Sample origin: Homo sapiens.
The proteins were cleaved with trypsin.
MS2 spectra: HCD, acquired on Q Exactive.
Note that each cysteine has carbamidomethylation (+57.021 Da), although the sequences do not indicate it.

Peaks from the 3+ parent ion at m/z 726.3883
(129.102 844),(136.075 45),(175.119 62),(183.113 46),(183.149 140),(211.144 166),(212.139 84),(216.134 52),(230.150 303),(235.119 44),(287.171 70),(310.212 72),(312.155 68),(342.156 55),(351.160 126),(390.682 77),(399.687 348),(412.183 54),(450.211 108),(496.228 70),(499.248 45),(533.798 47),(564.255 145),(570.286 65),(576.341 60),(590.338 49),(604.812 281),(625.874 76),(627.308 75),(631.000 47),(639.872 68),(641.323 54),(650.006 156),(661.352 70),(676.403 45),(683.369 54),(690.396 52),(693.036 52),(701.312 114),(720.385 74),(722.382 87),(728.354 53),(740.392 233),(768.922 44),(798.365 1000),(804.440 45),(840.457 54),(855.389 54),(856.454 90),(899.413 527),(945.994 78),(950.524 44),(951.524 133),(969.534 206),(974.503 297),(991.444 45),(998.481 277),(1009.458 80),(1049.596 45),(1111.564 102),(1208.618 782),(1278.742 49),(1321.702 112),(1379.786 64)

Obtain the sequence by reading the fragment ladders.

For precursor m/z 726.3883 and charge 3+: neutral mass 2176.143 Da.

y ladder, read from the C-terminal end, beginning with water plus a proton (19.018):
y1 175.119: +156.101 = R
y? 564.255: +389.136 = residues left unassigned
y? 701.312: +137.057 = H
y? 798.365: +97.053 = P
y? 899.413: +101.048 = T
y? 998.481: +99.068 = V
y? 1111.564: +113.083 = L/I
y? 1208.618: +97.054 = P
y? 1321.702: +113.084 = L/I
Beyond the last y ion, up to the whole peptide (MH+): 855.45 = residues left unassigned

The b series is read from the N-terminus and starts from a proton (1.007):
b2 230.150: +229.143 = possibly K + T
b3 287.171: +57.021 = G
b5 499.248: +212.077 = possibly D + P
b6 570.286: +71.038 = A
b7 641.323: +71.037 = A
b8 728.354: +87.031 = S
b9 856.454: +128.100 = K
b10 969.534: +113.080 = L/I
b? 1278.742: +309.208 = residues left unassigned
b? 1379.786: +101.044 = T

Together the steps give [229.143]G[212.077]AASKLPLVTPH[389.136]R, with each open stretch written as its mass. Any L could be I.

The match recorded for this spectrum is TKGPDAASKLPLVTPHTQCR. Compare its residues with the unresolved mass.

- TK: calculated 229.143, observed 229.143
- PD: calculated 212.080, observed 212.077
- TQC[+57.0215]: calculated 389.137, observed 389.136
Total: 2176.142 Da calculated, 2176.143 Da from the precursor.

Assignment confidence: 99%
Explained peaks:
y1: 175.12
y4: 564.26
y5: 701.31
y5++: 351.16
y6: 798.37
y6++: 399.69
y7: 899.41
y7++: 450.21
y8: 998.48
y9: 1111.56
y10: 1208.62
y10++: 604.81
y11: 1321.70
y11++: 661.35
y13++: 768.92
y14++: 804.44
y17++: 945.99
y17+++: 631.00
y18++: 974.50
y18+++: 650.01
b2: 230.15
b3: 287.17
b5: 499.25
b6: 570.29
b7: 641.32
b8: 728.35
b9: 856.45
b10: 969.53
b11++: 533.80
b12++: 590.34
b13: 1278.74
b13++: 639.87
b14: 1379.79
b14++: 690.40
y5-H2O++: 342.16
y6-H2O++: 390.68
b2-H2O: 212.14
b10-H2O: 951.52
precursor-H2O+++: 720.39
internal LP-CO: 183.15
internal LP: 211.14
internal SK: 216.13
internal PH: 235.12
internal PLV: 310.21